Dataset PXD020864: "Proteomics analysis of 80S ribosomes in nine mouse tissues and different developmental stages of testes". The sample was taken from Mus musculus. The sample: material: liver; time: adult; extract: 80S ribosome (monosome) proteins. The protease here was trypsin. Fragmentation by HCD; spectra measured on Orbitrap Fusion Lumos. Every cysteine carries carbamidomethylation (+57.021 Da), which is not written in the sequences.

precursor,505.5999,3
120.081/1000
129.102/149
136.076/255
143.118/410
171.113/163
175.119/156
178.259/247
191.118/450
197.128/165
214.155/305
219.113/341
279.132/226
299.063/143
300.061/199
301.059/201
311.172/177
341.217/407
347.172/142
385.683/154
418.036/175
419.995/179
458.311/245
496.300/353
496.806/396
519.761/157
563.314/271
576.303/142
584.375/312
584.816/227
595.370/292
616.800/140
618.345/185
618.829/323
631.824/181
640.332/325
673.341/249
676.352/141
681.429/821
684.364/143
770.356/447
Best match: FAQLCEK[Carbamyl]HGILR [85%] / other [15%]
Modifications: carbamylation on K7
Theoretical neutral mass: 1513.7824 Da
Matched intensity: 33%
Bonds covered: 6 of 11
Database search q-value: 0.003
Measured neutral mass: 1513.778 Da
Residues whose order the peaks leave open: L4-K7, G9-L11
Labelled peaks:
| m/z | ion |
|---|---|
| 120.081 | F immonium |
| 175.119 | y1 |
| 191.118 | a2 |
| 219.113 | b2 |
| 347.172 | b3 |
| 458.311 | y4 |
| 519.761 | y8-17(2+) |
| 576.303 | y9-17(2+) |
| 584.816 | y9(2+) |
| 595.370 | y5 |
| 640.332 | y10-17(2+) |
| 684.364 | y11(2+) |